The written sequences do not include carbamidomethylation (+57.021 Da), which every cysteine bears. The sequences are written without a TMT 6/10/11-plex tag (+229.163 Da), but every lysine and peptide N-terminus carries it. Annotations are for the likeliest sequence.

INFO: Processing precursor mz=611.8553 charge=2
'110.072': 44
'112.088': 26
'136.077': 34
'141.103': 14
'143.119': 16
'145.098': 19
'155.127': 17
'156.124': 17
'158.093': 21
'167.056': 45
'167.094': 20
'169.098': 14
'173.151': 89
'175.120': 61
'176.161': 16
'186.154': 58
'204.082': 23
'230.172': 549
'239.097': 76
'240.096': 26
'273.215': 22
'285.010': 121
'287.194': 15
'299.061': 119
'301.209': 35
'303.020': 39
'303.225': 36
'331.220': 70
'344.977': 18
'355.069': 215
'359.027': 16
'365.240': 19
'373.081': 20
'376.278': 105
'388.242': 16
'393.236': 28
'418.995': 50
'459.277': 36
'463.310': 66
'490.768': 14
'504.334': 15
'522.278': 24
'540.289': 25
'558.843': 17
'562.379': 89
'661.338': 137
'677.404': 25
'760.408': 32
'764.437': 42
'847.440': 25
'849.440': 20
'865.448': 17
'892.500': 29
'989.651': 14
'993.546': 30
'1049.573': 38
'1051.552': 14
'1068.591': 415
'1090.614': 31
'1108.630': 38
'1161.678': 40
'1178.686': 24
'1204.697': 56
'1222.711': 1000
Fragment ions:
230.172 whole tag
303.225 a1
331.220 b1
376.278 y1
459.277 b2
463.310 y2
562.379 y3
661.338 b4
677.404 y4
760.408 b5
764.437 y5
847.440 b6
892.500 y6
1222.711 parent
Candidates:
* TQSDVSK [very high, 99%]
PTMs: only the fixed ones
Elemental formula: C46[13C]8H93N11[15N]2O18
Precursor mass error: -0.8 ppm
Bond coverage: 6 of 6
Protein match: ADP-L-glycero-D-manno-heptose-6-epimerase (hldD, Q0KDH0)
Residues: 296-302
Protein's organism: Cupriavidus necator
Neutral mass: 1221.696 Da
Cleavage: one end was not made by the enzyme
Order taken from the database: none

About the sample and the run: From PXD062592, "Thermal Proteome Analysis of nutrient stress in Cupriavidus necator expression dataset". Species sampled: Cupriavidus necator H16. Conditions of this sample: strain: H16; material: cells. Digestion was done with trypsin. Mass spectrometer: Q Exactive. Where isotope peaks gave a fragment's charge, it was converted to its singly charged m/z.